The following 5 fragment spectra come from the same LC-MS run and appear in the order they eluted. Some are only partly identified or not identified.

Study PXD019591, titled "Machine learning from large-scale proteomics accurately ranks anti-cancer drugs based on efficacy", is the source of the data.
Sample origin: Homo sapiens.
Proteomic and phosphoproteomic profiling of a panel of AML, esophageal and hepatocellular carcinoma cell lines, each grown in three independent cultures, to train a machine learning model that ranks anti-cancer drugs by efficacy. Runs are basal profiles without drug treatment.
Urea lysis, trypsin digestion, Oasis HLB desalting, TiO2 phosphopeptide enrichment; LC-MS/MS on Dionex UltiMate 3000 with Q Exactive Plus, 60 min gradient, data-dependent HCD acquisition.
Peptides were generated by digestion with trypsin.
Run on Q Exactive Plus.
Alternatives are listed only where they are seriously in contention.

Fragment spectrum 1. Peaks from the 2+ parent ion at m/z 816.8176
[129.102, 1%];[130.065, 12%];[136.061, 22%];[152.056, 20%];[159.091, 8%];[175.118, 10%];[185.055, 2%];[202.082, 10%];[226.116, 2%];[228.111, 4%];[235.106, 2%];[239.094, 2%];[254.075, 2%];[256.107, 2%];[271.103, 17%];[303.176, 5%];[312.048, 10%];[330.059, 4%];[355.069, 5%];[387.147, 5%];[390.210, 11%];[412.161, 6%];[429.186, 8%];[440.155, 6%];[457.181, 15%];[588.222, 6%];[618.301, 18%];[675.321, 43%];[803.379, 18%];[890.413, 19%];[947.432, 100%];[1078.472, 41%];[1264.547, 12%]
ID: SNS(ph)WMGSQGPMSQR
Probability: 98%
Calculated monoisotopic mass: 1631.6222 Da; Explained intensity: 75%; Bonds covered: 11 of 13; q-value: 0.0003; Neutral mass: 1631.621 Da; Residues whose order the peaks leave open: S1-N2, P10-M11
Interpreted peaks:
[129.102, 1%] "unassigned";[130.065, 12%] "unassigned";[136.061, 22%] "unassigned";[152.056, 20%] "unassigned";[159.091, 8%] "imm W";[175.118, 10%] "y1";[185.055, 2%] "b2-NH3";[202.082, 10%] "b2";[226.116, 2%] "unassigned";[228.111, 4%] "unassigned";[235.106, 2%] "unassigned";[239.094, 2%] "unassigned";[254.075, 2%] "unassigned";[256.107, 2%] "unassigned";[271.103, 17%] "b3-H3PO4";[303.176, 5%] "y2";[312.048, 10%] "unassigned";[330.059, 4%] "unassigned";[355.069, 5%] "unassigned";[387.147, 5%] "unassigned";[390.210, 11%] "y3";[412.161, 6%] "unassigned";[429.186, 8%] "unassigned";[440.155, 6%] "unassigned";[457.181, 15%] "b4-H3PO4";[588.222, 6%] "b5-H3PO4";[618.301, 18%] "y5";[675.321, 43%] "y6";[803.379, 18%] "y7";[890.413, 19%] "y8";[947.432, 100%] "y9";[1078.472, 41%] "y10";[1264.547, 12%] "y11"

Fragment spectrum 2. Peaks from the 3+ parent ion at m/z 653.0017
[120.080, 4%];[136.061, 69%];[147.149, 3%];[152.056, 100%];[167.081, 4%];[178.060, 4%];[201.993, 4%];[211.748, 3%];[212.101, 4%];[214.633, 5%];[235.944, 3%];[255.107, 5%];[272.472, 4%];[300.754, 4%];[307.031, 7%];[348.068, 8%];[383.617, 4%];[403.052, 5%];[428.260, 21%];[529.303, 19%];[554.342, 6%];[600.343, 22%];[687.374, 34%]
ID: unassigned
Neutral mass: 1955.983 Da

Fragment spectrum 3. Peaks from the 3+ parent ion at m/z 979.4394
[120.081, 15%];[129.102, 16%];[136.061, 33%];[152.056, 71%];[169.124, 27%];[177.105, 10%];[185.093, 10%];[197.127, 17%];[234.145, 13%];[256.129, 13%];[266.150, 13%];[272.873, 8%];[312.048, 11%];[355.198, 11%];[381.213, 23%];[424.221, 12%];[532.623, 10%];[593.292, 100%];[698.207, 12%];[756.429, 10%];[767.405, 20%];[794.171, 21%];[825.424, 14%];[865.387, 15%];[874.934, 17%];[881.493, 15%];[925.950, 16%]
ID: VSS(ph)PVASGM(ox)SSPSGGSTVSFSHTLPDFSK
Probability: 25%
Also possible: VSSPVASGM(ox)SS(ph)PSGGSTVSFSHTLPDFSK - 20%; VS(ph)SPVASGM(ox)SSPSGGSTVSFSHTLPDFSK - 5%; VSSPVAS(ph)GM(ox)SSPSGGSTVSFSHTLPDFSK - 5%; another sequence or form - 45%
Neutral mass: 2935.296 Da
Interpreted peaks for the first candidate:
[120.081, 15%] "imm F";[129.102, 16%] "y1-H2O";[136.061, 33%] "unassigned";[152.056, 71%] "unassigned";[169.124, 27%] "unassigned";[177.105, 10%] "unassigned";[185.093, 10%] "unassigned";[197.127, 17%] "unassigned";[234.145, 13%] "y2";[256.129, 13%] "b3-H3PO4";[266.150, 13%] "unassigned";[272.873, 8%] "unassigned";[312.048, 11%] "unassigned";[355.198, 11%] "internal PVAS";[381.213, 23%] "y3";[424.221, 12%] "unassigned";[532.623, 10%] "unassigned";[593.292, 100%] "y5";[698.207, 12%] "unassigned";[756.429, 10%] "unassigned";[767.405, 20%] "unassigned";[794.171, 21%] "unassigned";[825.424, 14%] "unassigned";[865.387, 15%] "unassigned";[874.934, 17%] "unassigned";[881.493, 15%] "unassigned";[925.950, 16%] "y18(2+)"

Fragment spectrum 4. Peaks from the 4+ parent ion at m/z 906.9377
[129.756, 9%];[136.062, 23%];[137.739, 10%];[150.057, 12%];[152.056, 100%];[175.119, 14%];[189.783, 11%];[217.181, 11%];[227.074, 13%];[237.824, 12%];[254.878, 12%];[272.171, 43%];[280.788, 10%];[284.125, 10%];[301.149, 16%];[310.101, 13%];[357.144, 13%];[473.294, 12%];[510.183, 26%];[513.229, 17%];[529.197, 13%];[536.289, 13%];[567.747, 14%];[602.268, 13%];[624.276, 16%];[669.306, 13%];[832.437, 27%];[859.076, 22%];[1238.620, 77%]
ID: none found
Neutral mass: 3623.722 Da

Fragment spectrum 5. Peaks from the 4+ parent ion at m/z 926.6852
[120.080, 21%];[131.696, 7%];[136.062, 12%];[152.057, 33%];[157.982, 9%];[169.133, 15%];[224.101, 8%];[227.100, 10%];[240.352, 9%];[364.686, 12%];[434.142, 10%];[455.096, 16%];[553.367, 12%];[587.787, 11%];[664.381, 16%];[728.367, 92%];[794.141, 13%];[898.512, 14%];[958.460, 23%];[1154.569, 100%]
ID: S(ph)LPVHTSPQNMLM(ox)FQQPEFQLPVTEPDINNR
Probability: 30%
Also possible: SLPVHTS(ph)PQNM(ox)LMFQQPEFQLPVTEPDINNR - 20%; S(ph)LPVHTSPQNM(ox)LMFQQPEFQLPVTEPDINNR - 5%; another sequence or form - 45%
Neutral mass: 3702.712 Da
Interpreted peaks for the first candidate:
[120.080, 21%] "imm F";[131.696, 7%] "unassigned";[136.062, 12%] "unassigned";[152.057, 33%] "unassigned";[157.982, 9%] "unassigned";[169.133, 15%] "unassigned";[224.101, 8%] "unassigned";[227.100, 10%] "internal PE";[240.352, 9%] "unassigned";[364.686, 12%] "y6(2+)";[434.142, 10%] "unassigned";[455.096, 16%] "unassigned";[553.367, 12%] "unassigned";[587.787, 11%] "b11-H3PO4(2+)";[664.381, 16%] "unassigned";[728.367, 92%] "y6";[794.141, 13%] "unassigned";[898.512, 14%] "unassigned";[958.460, 23%] "y8";[1154.569, 100%] "y10"